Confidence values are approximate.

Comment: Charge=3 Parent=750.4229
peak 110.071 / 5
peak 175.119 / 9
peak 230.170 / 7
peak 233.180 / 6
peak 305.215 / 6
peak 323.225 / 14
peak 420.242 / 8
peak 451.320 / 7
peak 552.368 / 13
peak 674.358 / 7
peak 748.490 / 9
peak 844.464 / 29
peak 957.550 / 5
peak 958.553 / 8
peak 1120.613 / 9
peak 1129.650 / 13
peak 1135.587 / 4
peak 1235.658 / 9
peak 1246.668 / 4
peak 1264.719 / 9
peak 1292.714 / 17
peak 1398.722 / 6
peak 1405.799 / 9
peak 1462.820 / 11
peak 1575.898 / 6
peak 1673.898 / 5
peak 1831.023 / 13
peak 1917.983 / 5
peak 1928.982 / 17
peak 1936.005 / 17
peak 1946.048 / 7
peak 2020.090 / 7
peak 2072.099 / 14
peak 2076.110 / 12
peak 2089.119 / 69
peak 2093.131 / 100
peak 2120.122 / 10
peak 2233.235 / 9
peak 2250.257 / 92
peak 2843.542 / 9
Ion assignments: 175.119 is y1, 305.215 is whole tag, 420.242 is b1, 674.358 is y6, 844.464 is y8, 957.550 is y9, 1120.613 is y10, 1129.650 is b4, 1264.719 is a5, 1292.714 is b5, 1405.799 is b6, 1462.820 is b7, 1575.898 is b8
Candidate: (+304.21)-DK(+304.21)YNYIGLSQGNLR (prob. 0.99)
PTMs: a TMTpro tag on the N-terminus and a TMTpro tag on K2
Chemical formula: C88[13C]14H163N23[15N]4O29
Theoretical neutral mass: 2248.2461 Da
Matched intensity: 23%
Protein: RAN binding protein 10 (Ranbp10, D3Z7Z5)
Protein positions: 159-172
Taxon: Rattus norvegicus
Stretches of unproven order: K2-N4, S9-L13

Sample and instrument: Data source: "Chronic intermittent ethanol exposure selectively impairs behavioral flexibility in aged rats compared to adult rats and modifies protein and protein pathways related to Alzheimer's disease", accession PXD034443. The specimen is from Rattus norvegicus. Conditions of this sample: material: hippocampus; time: aged (70 weeks old at start); tmt mix: ethanol gavage and water gavage rats; fraction: 12. Cleavage enzyme: trypsin. Which instrument? Q Exactive HF.